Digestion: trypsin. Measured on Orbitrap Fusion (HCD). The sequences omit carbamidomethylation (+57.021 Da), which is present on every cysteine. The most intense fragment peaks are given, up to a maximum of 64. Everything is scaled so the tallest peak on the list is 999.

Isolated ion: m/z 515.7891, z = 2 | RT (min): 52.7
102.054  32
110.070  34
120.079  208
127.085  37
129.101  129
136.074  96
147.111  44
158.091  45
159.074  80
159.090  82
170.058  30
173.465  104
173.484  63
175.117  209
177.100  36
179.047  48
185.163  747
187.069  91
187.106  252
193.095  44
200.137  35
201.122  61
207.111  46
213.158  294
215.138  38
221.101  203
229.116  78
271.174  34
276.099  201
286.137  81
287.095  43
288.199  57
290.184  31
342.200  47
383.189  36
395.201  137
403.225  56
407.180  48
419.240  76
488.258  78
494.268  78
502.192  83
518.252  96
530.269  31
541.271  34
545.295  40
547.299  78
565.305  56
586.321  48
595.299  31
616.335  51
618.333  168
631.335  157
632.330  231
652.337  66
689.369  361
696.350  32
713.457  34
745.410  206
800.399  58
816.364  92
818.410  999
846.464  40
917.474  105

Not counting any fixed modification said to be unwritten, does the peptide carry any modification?
No, nothing to report.

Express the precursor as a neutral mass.
1029.564 Da. Working: subtract the proton mass 1.00728 from the m/z, then multiply by 2.

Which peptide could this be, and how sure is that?
LVEAAQMLR
Assignment confidence: very strong

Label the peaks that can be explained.
818.410: y7, 185.163: a2, 689.369: y6, 213.158: b2, 175.117: y1, 618.333: y5, 917.474: y8, 547.299: y4, 229.116: int(VE), 419.240: y3, 201.122: int(VE-CO), 800.399: y7-H2O, 288.199: y2, 342.200: b3, 158.091: y1-NH3, 271.174: y2-NH3, 102.054: imm E, 595.299: b6-NH3, 530.269: y4-NH3

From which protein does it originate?
Vinculin (ROHU_002322, A0A498NZL4), residues 88 to 96; number of other genes with the same peptide: 1.

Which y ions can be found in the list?
y1, y2, y3, y4, y5, y6, y7 and y8.

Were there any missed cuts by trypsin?
It has none.

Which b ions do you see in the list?
b2 and b3.